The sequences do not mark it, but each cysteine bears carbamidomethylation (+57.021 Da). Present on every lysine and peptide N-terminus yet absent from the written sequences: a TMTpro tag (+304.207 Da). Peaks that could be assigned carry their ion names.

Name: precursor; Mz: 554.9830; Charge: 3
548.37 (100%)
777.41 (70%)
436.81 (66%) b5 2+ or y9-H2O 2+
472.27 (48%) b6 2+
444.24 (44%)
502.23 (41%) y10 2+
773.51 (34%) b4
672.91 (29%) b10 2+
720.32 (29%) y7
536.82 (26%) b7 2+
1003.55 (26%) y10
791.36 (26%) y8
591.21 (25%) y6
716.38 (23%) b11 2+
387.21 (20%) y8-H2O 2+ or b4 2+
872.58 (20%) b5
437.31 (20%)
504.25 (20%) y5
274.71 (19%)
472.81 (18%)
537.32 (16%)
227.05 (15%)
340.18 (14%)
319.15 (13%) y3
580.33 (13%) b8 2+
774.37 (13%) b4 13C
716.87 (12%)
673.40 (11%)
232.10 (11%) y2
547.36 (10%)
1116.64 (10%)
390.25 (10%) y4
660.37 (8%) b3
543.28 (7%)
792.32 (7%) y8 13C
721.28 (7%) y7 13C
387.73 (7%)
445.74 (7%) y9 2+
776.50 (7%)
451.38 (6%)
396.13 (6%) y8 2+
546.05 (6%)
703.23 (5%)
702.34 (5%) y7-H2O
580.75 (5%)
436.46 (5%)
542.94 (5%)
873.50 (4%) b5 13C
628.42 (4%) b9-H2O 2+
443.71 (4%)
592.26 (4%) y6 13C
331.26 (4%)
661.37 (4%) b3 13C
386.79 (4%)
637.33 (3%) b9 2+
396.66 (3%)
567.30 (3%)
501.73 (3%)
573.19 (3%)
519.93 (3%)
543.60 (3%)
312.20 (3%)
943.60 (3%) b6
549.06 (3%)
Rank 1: LLELVAESNASGR
Match confidence: 0.98
Calculated mass: 1661.9273 Da; Precursor mass error: -0.1 ppm; Precursor neutral mass: 1661.927 Da

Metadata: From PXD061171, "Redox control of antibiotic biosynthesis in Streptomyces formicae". Organism: Streptomyces formicae. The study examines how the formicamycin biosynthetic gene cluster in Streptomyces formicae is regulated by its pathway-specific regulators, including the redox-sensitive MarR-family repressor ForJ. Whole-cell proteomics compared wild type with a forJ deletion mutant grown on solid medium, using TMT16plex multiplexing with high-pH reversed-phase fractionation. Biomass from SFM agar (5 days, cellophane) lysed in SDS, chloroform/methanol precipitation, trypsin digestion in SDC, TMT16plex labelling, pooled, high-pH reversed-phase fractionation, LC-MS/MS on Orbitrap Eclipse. Recorded for this sample: material: whole-cell biomass; medium: SFM agar; time: 5 days growth. Digest: trypsin. Spectra were acquired by CID fragmentation; the instrument was Orbitrap Eclipse. The fragment scans are low resolution (about ±0.5 m/z).